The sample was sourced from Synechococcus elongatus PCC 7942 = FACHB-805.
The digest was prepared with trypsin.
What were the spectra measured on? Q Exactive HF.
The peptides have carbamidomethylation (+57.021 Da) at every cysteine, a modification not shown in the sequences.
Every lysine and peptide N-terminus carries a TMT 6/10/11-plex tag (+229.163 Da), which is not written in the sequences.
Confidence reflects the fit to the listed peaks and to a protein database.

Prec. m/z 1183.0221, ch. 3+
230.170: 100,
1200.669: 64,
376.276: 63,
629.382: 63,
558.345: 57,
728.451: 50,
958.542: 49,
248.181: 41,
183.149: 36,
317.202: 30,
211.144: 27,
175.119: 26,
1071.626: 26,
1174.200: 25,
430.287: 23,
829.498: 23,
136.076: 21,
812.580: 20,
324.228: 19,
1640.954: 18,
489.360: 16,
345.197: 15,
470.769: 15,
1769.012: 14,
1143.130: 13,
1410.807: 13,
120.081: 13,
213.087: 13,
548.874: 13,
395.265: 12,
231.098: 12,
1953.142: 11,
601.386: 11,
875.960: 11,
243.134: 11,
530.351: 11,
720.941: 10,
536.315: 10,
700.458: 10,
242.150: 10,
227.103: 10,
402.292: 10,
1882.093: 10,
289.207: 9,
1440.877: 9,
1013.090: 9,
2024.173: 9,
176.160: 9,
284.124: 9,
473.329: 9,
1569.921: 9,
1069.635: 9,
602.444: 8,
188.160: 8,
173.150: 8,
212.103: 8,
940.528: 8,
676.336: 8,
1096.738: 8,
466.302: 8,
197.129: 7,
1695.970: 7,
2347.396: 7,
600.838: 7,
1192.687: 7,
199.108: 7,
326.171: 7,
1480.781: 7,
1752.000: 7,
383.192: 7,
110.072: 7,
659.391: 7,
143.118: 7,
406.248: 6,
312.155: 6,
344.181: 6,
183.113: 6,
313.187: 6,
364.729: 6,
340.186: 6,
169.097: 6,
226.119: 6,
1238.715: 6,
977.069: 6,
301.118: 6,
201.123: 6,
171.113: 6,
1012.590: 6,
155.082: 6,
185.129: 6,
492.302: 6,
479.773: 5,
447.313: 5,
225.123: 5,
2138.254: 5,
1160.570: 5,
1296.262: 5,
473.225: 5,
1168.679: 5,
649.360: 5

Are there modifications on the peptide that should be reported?
No, none to report.

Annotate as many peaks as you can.
m/z 376.276: y1+
m/z 489.360: y2+
m/z 602.444: y3+
m/z 812.580: y5+
m/z 1096.738: y7+
m/z 548.874: y7++
m/z 1440.877: y10+
m/z 720.941: y10++
m/z 1569.921: y11+
m/z 1640.954: y12+
m/z 1769.012: y13+
m/z 1882.093: y14+
m/z 1953.142: y15+
m/z 977.069: y15++
m/z 2024.173: y16+
m/z 1012.590: y16++
m/z 2347.396: y19+
m/z 1174.200: y19++
m/z 1238.715: y20++
m/z 317.202: b1+
m/z 430.287: b2+
m/z 558.345: b3+
m/z 629.382: b4+
m/z 728.451: b5+
m/z 829.498: b6+
m/z 958.542: b7+
m/z 1071.626: b8+
m/z 1200.669: b9+
m/z 1410.807: b11+
m/z 1752.000: y13-NH3+
m/z 940.528: b7-H2O+
m/z 289.207: a1+
m/z 402.292: a2+
m/z 530.351: a3+
m/z 601.386: a4+
m/z 700.458: a5+
m/z 143.118: internal AV-CO
m/z 171.113: internal AV
m/z 183.113: internal VT-H2O
m/z 183.149: internal PI-CO
m/z 185.129: internal LA
m/z 199.108: internal EP-CO
m/z 201.123: internal VT
m/z 211.144: internal PI
m/z 213.087: internal TE-H2O
m/z 225.123: internal EL-H2O
m/z 227.103: internal EP
m/z 231.098: internal TE
m/z 242.150: internal LQ
m/z 243.134: internal EL
m/z 313.187: internal LQA
m/z 324.228: internal PIL
m/z 326.171: internal TEL-H2O
m/z 340.186: internal LEP
m/z 344.181: internal TEL
m/z 395.265: internal PILA
m/z 466.302: internal PILAA
m/z 473.225: internal TELE
m/z 230.170: intact tag
m/z 1013.090: y16++ M+1

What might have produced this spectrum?
SLQAVTELEPILAALQAENTEQRPLLLK (99%)

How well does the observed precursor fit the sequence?
The theoretical m/z is 1183.0219, which gives an error of +0.2 ppm.

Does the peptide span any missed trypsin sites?
None.

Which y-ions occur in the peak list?
y1, y2, y3, y5, y7, y10, y11, y12, y13, y14, y15, y16, y19 and y20.

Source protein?
Dihydroorotate dehydrogenase (quinone) (pyrD, Q31RJ7), residues 202 to 229 (not unique: other genes encoding it, 1).